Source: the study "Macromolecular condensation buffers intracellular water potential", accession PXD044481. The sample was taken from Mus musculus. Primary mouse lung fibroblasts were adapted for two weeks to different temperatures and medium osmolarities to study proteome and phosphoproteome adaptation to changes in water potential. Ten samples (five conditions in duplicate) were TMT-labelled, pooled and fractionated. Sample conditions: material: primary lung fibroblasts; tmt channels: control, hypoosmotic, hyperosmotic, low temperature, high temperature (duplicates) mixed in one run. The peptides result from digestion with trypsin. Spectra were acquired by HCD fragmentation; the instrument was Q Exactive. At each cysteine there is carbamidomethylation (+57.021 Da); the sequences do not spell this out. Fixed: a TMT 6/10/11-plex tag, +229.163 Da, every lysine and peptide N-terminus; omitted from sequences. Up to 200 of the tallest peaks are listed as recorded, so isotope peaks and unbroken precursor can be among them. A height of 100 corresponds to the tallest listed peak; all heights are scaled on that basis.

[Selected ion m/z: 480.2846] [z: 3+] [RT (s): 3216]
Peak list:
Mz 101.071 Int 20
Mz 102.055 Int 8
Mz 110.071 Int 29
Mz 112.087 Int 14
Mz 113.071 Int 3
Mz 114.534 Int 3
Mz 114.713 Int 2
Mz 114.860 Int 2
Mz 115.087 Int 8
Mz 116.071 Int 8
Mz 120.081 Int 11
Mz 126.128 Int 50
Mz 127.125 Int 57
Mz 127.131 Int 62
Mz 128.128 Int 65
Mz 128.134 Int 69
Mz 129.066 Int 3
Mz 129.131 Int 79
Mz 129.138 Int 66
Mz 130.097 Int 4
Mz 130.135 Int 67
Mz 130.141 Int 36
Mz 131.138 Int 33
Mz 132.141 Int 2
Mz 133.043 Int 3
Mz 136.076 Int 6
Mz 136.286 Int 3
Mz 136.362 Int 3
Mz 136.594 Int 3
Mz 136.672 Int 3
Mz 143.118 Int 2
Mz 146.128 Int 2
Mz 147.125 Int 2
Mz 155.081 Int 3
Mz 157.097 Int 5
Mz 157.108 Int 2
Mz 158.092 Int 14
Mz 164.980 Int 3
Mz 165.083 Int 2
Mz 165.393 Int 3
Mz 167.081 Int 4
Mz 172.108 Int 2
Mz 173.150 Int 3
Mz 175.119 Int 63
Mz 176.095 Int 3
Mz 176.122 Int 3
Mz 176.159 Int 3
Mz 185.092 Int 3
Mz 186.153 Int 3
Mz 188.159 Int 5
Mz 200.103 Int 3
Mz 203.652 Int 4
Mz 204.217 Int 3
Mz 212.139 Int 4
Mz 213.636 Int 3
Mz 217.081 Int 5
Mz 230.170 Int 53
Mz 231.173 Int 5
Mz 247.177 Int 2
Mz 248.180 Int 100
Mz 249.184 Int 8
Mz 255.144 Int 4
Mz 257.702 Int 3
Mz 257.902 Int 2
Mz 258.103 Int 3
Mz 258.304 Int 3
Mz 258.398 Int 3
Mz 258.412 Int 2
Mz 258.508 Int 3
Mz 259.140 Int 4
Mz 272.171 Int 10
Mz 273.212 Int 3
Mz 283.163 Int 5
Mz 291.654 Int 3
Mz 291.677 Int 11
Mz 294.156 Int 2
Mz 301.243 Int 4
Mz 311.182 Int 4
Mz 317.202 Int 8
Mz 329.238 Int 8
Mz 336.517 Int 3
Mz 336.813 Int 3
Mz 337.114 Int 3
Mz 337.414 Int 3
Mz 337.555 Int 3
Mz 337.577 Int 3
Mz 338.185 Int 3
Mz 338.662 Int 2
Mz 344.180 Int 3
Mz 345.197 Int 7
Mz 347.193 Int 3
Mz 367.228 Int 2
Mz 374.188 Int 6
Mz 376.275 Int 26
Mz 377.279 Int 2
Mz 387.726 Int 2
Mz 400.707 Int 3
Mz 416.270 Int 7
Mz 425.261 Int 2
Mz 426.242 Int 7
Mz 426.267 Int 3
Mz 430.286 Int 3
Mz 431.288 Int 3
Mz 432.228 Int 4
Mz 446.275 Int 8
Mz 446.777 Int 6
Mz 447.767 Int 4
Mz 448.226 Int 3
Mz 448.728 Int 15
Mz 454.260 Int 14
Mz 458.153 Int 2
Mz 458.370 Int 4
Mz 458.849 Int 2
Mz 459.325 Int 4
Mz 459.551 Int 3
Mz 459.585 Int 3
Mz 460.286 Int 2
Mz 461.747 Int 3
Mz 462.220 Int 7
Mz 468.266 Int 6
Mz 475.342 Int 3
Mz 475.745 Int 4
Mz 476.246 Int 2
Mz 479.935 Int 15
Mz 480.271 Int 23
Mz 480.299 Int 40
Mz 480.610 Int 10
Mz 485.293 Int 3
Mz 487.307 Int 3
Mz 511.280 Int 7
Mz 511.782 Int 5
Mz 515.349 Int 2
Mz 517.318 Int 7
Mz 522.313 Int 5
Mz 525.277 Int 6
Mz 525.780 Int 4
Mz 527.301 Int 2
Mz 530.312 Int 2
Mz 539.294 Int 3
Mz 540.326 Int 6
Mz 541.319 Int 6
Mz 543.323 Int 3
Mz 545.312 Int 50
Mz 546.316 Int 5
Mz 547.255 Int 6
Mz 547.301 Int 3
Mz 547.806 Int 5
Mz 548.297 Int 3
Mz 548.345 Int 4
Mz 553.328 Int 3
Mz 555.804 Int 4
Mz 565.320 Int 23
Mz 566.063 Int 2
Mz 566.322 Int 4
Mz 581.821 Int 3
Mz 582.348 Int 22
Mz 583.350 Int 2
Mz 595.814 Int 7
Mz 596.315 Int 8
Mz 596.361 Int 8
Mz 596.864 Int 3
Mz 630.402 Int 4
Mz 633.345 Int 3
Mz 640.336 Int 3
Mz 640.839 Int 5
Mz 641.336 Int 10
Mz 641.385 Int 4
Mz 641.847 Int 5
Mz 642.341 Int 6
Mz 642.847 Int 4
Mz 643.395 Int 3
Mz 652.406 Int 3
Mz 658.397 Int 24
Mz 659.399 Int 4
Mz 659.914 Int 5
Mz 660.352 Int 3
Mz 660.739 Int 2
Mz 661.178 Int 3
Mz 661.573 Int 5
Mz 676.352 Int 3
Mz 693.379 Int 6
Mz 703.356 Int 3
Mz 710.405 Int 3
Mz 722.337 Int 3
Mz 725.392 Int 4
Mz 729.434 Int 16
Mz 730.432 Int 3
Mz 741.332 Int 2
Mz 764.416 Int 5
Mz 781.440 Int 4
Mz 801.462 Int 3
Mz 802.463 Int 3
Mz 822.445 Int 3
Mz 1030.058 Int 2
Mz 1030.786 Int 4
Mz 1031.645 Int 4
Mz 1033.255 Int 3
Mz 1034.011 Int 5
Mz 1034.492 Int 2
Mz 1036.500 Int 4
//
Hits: {"VSEIAQPGRPR": "probable"}
Modified residues: only the fixed ones | Theoretical neutral mass: 1437.8255 Da | Error: +4.5 ppm | Intensity explained: 56% | Protein match: Bridge-like lipid transfer protein family member 1 (Bltp1, A2AAE1) | Taxon: Mus musculus | Residues the ladder does not order: G8-R9
Matched peaks: 175.119 is y1 | 272.171 is y2 | 485.293 is y4 | 582.348 is y5 | 291.677 is y5++ | 710.405 is y6 | 781.440 is y7 | 447.767 is y8++ | 555.804 is y10++ | 329.238 is b1 | 416.270 is b2 | 545.312 is b3 | 658.397 is b4 | 729.434 is b5 | 157.108 is y1-H2O | 158.092 is y1-NH3 | 255.144 is y2-NH3 | 468.266 is y4-NH3 | 565.320 is y5-NH3 | 283.163 is y5-NH3++ | 693.379 is y6-NH3 | 347.193 is y6-NH3++ | 764.416 is y7-NH3 | 527.301 is b3-H2O | 301.243 is a1 | 517.318 is a3 | 630.402 is a4 | 311.182 is int(PGR) | 101.071 is imm Q | 102.055 is imm E | 112.087 is imm R-NH3 | 230.170 is whole tag | 126.128 is reporter ion | 127.125 is reporter ion | 127.131 is reporter ion | 128.128 is reporter ion | 128.134 is reporter ion | 129.131 is reporter ion | 129.138 is reporter ion | 130.135 is reporter ion | 130.141 is reporter ion | 131.138 is reporter ion | 132.141 is reporter ion 13C | 176.122 is y1 13C | 231.173 is whole tag 13C | 546.316 is b3 13C | 566.322 is y5-NH3 13C | 583.350 is y5 13C | 659.399 is b4 13C | 730.432 is b5 13C